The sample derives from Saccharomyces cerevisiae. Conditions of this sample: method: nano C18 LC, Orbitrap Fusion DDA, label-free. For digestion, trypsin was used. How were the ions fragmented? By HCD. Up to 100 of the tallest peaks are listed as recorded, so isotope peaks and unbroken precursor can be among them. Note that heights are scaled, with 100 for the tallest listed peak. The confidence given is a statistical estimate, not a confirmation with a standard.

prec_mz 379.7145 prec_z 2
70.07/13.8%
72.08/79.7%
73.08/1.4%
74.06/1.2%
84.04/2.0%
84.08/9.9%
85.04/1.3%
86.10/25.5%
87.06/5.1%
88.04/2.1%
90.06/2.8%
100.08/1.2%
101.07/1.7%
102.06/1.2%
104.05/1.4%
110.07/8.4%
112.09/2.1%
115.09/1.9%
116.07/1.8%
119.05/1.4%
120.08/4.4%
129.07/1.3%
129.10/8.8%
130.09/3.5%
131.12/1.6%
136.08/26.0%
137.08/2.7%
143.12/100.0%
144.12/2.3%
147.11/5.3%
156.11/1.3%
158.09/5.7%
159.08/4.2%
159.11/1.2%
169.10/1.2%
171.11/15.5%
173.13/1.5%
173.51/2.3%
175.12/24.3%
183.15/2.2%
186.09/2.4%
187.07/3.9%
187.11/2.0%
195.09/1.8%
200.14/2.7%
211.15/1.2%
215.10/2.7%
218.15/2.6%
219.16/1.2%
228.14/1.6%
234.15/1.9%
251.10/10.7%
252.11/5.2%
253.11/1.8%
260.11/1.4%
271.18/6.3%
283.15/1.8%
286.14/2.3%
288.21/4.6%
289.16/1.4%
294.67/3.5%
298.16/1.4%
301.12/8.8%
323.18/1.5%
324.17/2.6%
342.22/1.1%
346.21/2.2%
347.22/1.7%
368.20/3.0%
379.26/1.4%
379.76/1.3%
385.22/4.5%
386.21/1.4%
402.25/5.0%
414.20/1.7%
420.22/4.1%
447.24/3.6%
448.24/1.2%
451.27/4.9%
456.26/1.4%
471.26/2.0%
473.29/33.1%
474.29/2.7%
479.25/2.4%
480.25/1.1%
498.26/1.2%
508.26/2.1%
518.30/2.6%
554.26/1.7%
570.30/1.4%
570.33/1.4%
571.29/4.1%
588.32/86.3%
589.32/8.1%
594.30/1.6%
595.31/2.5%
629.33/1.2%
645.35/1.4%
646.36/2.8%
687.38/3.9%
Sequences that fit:
  AVDANLR: 0.99
Modifications: none | Molecular formula: C31H55N11O11 | Mass error: +8.2 ppm | Backbone bonds with an ion: 6 of 6 | Organism: Saccharomyces cerevisiae | Neutral mass: 757.414 Da | Order not fixed by the main ion series: none
Matched peaks:
m/z 72.08: imm. V
m/z 73.08: imm. V 13C
m/z 86.10: imm. L/I
m/z 87.06: imm. N
m/z 88.04: imm. D
m/z 112.09: imm. R-NH3
m/z 143.12: a2
m/z 144.12: a2 13C
m/z 158.09: y1-NH3
m/z 159.08: internal DA-CO
m/z 171.11: b2
m/z 175.12: y1
m/z 186.09: internal AN
m/z 187.07: internal DA
m/z 187.11: internal VD-CO
m/z 200.14: internal NL-CO
m/z 215.10: internal VD
m/z 228.14: internal NL
m/z 271.18: y2-NH3
m/z 286.14: b3
m/z 288.21: y2
m/z 301.12: internal DAN
m/z 385.22: y3-NH3
m/z 402.25: y3
m/z 414.20: internal DANL
m/z 456.26: y4-NH3
m/z 473.29: y4
m/z 474.29: y4 13C
m/z 570.30: y5-H2O
m/z 571.29: y5-NH3
m/z 588.32: y5
m/z 589.32: y5 13C
m/z 687.38: y6